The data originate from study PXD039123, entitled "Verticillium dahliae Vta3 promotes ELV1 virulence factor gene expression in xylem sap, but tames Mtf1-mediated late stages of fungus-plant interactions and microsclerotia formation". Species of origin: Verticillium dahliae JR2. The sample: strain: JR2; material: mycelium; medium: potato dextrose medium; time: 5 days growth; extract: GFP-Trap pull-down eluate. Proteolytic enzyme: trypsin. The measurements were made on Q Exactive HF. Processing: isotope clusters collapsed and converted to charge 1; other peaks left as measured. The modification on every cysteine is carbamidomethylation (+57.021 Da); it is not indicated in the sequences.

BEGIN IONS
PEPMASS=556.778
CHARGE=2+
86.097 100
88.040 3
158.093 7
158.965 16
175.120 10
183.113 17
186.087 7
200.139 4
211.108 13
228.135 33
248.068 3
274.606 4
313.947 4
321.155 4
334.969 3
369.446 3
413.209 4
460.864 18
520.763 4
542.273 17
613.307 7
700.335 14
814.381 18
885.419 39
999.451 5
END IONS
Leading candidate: INANSAGFYR - 0.99
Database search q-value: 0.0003 | Precursor neutral mass: 1111.541 Da | Order not fixed by the main ion series: G7-Y9
Fragment ions: 86.097 -> imm. L/I, 885.419 -> y8, 228.135 -> b2, 814.381 -> y7, 542.273 -> y4, 700.335 -> y6, 211.108 -> b2-NH3, 175.120 -> y1, 158.093 -> y1-NH3, 613.307 -> y5, 186.087 -> internal-NA, 999.451 -> y9, 200.139 -> a2, 413.209 -> b4, 321.155 -> y2-NH3